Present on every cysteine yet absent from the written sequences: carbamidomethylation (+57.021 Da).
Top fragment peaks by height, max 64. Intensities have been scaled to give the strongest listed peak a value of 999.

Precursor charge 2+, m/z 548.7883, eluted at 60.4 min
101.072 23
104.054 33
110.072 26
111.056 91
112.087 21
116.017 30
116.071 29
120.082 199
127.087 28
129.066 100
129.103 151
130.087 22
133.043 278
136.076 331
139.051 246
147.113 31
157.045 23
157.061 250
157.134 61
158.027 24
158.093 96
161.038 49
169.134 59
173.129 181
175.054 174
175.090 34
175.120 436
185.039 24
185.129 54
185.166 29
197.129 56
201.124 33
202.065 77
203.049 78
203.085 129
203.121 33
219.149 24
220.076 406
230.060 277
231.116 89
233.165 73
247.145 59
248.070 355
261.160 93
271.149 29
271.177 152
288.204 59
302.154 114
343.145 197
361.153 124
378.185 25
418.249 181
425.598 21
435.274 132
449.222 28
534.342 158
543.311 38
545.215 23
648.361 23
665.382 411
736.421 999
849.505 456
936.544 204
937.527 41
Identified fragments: 104.054 immonium M; 112.087 immonium R-NH3; 120.082 immonium F; 133.043 a1; 157.134 internal IA-CO; 158.093 y1-NH3; 173.129 internal SI-CO; 175.090 internal AM-CO; 175.120 y1; 185.129 internal IA; 201.124 internal SI; 203.085 internal AM; 203.121 internal MV-CO; 219.149 internal VF-CO; 220.076 a2; 230.060 b2-H2O; 231.116 internal MV; 233.165 internal FL-CO; 247.145 internal VF; 248.070 b2; 261.160 internal FL; 271.177 y2-NH3; 288.204 y2; 302.154 internal AMV; 343.145 b3-H2O; 361.153 b3; 378.185 internal MVF; 418.249 y3-NH3; 435.274 y3; 449.222 internal AMVF; 534.342 y4; 648.361 y5-NH3; 665.382 y5; 736.421 y6; 849.505 y7; 936.544 y8
Suggested sequence: CSIAMVFLR, 99%
Mods: only the fixed ones | Backbone bonds with an ion: 8 of 8 | Protein match: D-stereospecific phenylhydantoinase (hyuA, A0A0B7GRA5) | Residues: 429-437 | Observed mass: 1095.562 Da

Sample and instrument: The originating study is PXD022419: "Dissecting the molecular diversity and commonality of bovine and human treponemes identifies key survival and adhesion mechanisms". Sample conditions: material: cell pellet. Enzymatic digestion was performed using trypsin. Instrument of acquisition: Q Exactive.